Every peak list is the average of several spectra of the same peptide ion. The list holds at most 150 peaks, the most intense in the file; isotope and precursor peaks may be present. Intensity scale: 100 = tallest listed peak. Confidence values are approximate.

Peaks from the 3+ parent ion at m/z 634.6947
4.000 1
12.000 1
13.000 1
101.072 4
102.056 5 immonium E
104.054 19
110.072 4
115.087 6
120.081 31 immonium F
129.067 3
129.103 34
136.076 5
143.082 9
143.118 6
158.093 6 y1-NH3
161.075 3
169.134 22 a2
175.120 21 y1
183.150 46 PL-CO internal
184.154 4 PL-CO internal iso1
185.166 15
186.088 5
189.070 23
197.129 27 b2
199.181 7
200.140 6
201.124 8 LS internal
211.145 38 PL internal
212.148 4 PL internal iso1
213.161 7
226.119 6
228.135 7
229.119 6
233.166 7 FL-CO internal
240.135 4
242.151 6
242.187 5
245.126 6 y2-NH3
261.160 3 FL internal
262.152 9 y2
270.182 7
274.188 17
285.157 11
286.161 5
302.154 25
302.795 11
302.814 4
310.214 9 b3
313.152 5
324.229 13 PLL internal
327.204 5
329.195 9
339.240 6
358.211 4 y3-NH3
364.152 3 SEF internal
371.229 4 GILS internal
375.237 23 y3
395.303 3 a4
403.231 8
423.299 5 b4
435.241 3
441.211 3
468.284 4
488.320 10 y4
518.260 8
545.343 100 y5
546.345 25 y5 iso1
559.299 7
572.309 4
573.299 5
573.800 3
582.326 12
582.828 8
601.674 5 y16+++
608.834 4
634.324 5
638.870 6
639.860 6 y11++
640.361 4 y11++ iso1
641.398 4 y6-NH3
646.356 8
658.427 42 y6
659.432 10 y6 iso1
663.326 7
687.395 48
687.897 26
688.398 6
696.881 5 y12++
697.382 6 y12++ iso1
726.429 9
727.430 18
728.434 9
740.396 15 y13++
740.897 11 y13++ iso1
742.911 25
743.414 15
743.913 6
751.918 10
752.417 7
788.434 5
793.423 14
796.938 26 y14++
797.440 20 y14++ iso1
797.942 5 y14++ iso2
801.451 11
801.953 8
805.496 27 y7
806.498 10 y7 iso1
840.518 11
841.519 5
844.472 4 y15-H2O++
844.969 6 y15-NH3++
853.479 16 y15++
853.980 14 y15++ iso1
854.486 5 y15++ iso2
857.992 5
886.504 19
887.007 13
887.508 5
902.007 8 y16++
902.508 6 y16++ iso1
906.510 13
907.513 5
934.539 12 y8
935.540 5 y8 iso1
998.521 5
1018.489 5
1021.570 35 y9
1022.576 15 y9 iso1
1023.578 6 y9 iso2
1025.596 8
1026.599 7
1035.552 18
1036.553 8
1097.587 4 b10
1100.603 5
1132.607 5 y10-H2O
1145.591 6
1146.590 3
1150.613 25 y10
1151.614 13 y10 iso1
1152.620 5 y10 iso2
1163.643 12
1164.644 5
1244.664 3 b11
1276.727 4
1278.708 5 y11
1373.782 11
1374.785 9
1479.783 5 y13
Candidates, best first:
1. VPLLSNKESEFLGILSR	0.99
Chemical formula: C86H144N22O26
Intensity explained: 51%

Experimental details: Sample species: Escherichia coli. Fragmentation by HCD.